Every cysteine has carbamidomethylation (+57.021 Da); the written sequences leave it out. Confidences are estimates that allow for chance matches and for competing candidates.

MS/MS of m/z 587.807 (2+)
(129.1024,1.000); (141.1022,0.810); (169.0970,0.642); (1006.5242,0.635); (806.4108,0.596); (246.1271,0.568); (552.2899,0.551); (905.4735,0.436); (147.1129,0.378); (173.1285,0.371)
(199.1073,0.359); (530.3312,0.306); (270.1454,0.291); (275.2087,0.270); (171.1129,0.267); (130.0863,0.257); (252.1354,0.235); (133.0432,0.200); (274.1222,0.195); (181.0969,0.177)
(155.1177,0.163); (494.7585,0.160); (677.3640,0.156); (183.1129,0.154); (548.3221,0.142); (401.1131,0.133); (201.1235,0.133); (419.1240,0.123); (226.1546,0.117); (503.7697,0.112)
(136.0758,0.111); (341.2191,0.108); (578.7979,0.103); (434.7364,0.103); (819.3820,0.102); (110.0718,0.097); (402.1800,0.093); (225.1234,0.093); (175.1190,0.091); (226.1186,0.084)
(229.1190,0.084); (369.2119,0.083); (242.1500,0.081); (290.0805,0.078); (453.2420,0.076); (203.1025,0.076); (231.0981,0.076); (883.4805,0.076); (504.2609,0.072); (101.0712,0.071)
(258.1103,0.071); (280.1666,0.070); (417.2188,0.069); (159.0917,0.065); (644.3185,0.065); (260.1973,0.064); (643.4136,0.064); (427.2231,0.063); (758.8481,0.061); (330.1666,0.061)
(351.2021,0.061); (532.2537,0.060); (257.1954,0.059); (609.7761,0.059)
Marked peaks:
| m/z | ion |
|---|---|
| 147.11 | y(1) |
| 275.21 | y(2) |
| 548.32 | y(4) |
| 677.36 | y(5) |
| 806.41 | y(6) |
| 905.47 | y(7) |
| 453.24 | y(7)^2 |
| 1006.52 | y(8) |
| 503.77 | y(8)^2 |
| 552.29 | y(9)^2 |
| 169.10 | b(2) |
| 270.15 | b(3) |
| 369.21 | b(4) |
| 129.10 | y(1)-H2O |
| 130.09 | y(1)-NH3 |
| 257.20 | y(2)-H2O |
| 494.76 | y(8)-H2O^2 |
| 252.14 | b(3)-H2O |
| 351.20 | b(4)-H2O |
| 141.10 | a(2) |
| 242.15 | a(3) |
| 341.22 | a(4) |
| 578.80 | precursor-H2O^2 |
| 171.11 | internal PT-CO |
| 173.13 | internal TV-CO |
| 181.10 | internal PT-H2O |
| 183.11 | internal TV-H2O |
| 199.11 | internal PT |
| 201.12 | internal TV |
| 229.12 | internal VE |
| 246.13 | internal CI-CO |
| 274.12 | internal CI |
| 290.08 | internal EC |
| 330.17 | internal TVE |
| 401.11 | internal EEC-H2O |
| 419.12 | internal EEC |
| 133.04 | immonium C(cam) |
Peptide: APTVEECIKK
ID confidence: 90%
Competing matches: none
Modified residues: only the fixed ones
Elemental formula: C50H87N13O17S
Calculated monoisotopic mass: 1173.6064 Da
Bonds covered: 8 of 9
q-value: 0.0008
Observed mass: 1173.599 Da
Residues the ladder does not order: C7-I8

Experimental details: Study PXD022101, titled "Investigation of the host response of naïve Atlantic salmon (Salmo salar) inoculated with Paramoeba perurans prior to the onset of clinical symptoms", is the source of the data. Biological source: Salmo salar. Proteolysis was carried out with trypsin. Acquired on Q Exactive with HCD.